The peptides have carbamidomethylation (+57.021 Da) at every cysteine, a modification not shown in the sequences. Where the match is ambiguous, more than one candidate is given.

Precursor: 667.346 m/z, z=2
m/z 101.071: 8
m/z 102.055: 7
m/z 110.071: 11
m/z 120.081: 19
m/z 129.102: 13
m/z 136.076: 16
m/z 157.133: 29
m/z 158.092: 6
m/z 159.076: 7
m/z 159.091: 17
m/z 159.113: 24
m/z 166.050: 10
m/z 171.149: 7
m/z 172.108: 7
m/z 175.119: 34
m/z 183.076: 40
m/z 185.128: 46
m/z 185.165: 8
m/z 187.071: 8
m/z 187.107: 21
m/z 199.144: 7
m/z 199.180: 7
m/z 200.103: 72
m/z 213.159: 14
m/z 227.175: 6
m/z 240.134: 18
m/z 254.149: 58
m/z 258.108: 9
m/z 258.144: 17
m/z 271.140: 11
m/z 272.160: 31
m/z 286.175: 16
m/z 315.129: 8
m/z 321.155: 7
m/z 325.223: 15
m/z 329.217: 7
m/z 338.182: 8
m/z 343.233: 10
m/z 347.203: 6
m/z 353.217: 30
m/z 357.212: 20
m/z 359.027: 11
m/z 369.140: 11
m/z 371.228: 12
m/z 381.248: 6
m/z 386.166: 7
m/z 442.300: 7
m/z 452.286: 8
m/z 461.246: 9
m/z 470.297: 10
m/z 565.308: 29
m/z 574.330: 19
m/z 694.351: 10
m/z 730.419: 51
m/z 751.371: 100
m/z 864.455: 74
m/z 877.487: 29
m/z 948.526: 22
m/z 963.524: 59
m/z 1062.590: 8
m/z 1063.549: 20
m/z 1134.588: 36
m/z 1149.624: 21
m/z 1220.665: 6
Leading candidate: AQADAFGVLNATR
Certainty: 99%
Modified residues: none | Calculated monoisotopic mass: 1332.6786 Da | Matched intensity: 33% | Cleavages seen: 9 of 12 | From protein: TldD/PmbA family protein, putative (COPRO5265_0060, B5Y6N5) | Taxon: Coprothermobacter proteolyticus | Residues whose order the peaks leave open: A1-Q2, G7-V8, A11-T12
Ions assigned:
101.071 → immonium Q
120.081 → immonium F
158.092 → y1-17
172.108 → a2
175.119 → y1
183.076 → b2-17
200.103 → b2
258.108 → int. ADA
271.140 → b3
315.129 → int. QAD
347.203 → y3
369.140 → b4-17
386.166 → b4
461.246 → y4
574.330 → y5
730.419 → y7
877.487 → y8
948.526 → y9
1063.549 → y10
1134.588 → y11
Likely also present: IASVVLGEGAVYR (2+, m/z 667.38): b2 185.128, b3 272.160, y2 338.182, b4 371.228, b5 470.297, y5 565.308, y6 694.351, y7 751.371, y8 864.455, y9 963.524, y10 1062.590, y11 1149.624, y12 1220.665

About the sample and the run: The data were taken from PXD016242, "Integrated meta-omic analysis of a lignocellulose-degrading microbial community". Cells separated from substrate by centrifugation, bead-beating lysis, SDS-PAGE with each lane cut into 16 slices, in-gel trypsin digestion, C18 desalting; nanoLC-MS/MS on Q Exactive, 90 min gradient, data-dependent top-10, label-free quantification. Recorded for this sample: organism: SEM1b microbial consortium (Ruminiclostridium thermocellum, Coprothermobacter proteolyticus, Methanothermobacter thermautotrophicus and others); material: cells from culture; medium: spruce cellulose medium; time: 18 h. The digesting enzyme was trypsin. Instrument = Q Exactive; fragmentation = HCD.